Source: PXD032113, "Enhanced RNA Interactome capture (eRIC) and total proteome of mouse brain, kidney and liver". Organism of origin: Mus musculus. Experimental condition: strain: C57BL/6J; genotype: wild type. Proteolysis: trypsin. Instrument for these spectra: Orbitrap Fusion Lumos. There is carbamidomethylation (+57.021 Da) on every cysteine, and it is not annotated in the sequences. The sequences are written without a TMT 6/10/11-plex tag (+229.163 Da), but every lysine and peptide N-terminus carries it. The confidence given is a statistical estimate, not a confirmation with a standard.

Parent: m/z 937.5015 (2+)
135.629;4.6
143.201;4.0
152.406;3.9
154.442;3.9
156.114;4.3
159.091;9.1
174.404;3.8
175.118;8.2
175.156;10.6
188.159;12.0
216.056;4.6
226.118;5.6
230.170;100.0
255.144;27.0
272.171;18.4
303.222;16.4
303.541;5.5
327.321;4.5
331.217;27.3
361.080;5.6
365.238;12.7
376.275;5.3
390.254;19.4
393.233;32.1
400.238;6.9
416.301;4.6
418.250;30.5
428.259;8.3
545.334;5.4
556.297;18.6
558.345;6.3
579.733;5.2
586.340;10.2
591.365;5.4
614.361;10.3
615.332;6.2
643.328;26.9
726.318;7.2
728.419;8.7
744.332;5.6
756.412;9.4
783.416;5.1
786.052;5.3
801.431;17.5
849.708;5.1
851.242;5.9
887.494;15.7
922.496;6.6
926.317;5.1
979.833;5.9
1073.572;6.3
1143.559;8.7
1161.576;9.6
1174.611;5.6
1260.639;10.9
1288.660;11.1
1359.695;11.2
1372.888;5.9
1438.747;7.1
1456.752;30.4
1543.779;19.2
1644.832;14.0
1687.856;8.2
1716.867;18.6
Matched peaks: 175.118: y1, 272.171: y2, 428.259: y4, 614.361: y6, 887.494: y9, 1073.572: y10, 1174.611: y11, 1288.660: y13, 1456.752: y15, 1543.779: y16, 331.217: b1, 418.250: b2, 586.340: b4, 801.431: b7, 1161.576: b10, 1260.639: b11, 1359.695: b12, 255.144: y2-NH3, 1438.747: y15-H2O, 400.238: b2-H2O, 783.416: b7-H2O, 1143.559: b10-H2O, 303.222: a1, 390.254: a2, 558.345: a4, 226.118: PAG internal, 159.091: imm W, 230.170: intact tag
Candidate: TSPAGGTWSSVVSGVPR - 0.99
Mods: only the fixed ones
Precursor mass error: -0.6 ppm
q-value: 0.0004
Organism: Mus musculus
Measured neutral mass: 1872.988 Da